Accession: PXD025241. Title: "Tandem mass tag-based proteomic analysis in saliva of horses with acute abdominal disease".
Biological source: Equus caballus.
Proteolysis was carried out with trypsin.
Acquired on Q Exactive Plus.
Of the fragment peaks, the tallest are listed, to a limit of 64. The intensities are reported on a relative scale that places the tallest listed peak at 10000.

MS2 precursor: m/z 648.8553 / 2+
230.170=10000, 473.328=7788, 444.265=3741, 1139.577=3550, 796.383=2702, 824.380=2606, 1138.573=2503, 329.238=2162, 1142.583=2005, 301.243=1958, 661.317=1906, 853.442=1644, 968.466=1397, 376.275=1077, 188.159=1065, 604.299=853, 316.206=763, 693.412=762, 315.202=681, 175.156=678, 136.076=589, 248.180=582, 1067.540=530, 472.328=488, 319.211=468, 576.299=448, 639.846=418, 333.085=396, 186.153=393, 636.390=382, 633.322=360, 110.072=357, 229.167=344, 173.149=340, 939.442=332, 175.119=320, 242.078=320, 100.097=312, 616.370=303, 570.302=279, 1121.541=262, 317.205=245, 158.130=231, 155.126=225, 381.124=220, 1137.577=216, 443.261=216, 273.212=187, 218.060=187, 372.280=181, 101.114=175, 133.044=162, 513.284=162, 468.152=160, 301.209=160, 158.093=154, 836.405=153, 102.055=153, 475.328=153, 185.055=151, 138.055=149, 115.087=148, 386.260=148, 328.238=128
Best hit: [TMT6plex]-VDC[Carbamidomethyl]GYPK[TMT6plex] [0.99]
Error: +0.8 ppm
Explained intensity: 67%
Bond coverage: 6 of 6
Source protein: Trefoil factor 3 (TFF3, F7DVQ8)
Location: 40-46
Taxon: Equus caballus
Order not fixed by the main ion series: none
What each peak is:
- y1, 376.28
- y2, 473.33
- y3, 636.39
- y4, 693.41
- y5, 853.44
- y6, 968.47
- b1, 329.24
- b2, 444.27
- b3, 604.30
- b4, 661.32
- b5, 824.38
- a1, 301.24
- a3, 576.30
- a4, 633.32
- a5, 796.38
- prec-H2O(2+), 639.85
- internal C[Carbamidomethyl]G, 218.06
- internal DC[Carbamidomethyl]G, 333.09
- internal C[Carbamidomethyl]GY, 381.12
- C(cam) immonium, 133.04
- Y immonium, 136.08
- tag ion, 230.17